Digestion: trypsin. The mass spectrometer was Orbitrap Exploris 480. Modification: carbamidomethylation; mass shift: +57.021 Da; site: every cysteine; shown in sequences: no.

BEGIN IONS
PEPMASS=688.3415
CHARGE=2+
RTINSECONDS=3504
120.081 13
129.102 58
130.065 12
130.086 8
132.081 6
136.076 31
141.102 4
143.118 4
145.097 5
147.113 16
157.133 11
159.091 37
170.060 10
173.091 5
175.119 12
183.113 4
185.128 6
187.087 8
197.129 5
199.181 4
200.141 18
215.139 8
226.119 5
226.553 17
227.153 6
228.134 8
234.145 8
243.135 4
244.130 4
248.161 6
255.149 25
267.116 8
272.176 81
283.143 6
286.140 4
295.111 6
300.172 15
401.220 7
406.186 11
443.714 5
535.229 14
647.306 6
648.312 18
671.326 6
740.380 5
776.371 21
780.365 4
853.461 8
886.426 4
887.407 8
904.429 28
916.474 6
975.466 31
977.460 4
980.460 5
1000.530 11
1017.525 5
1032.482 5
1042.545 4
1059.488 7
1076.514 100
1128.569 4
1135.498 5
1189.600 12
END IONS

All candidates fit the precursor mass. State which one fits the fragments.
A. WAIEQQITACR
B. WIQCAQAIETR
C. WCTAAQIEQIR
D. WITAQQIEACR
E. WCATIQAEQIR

Best fit: D

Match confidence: 99%
Fragment ions:
145.097  internal TA-CO
159.091  imm W
173.091  internal TA
175.119  y1
197.129  internal IT-H2O
215.139  internal IT
243.135  internal IE
272.176  a2
300.172  b2
401.220  b3
406.186  y3
443.714  y7-H2O 2+
535.229  y4
648.312  y5
776.371  y6
886.426  y7-H2O
887.407  y7-NH3
904.429  y7
975.466  y8
1059.488  y9-NH3
1076.514  y9
1189.600  y10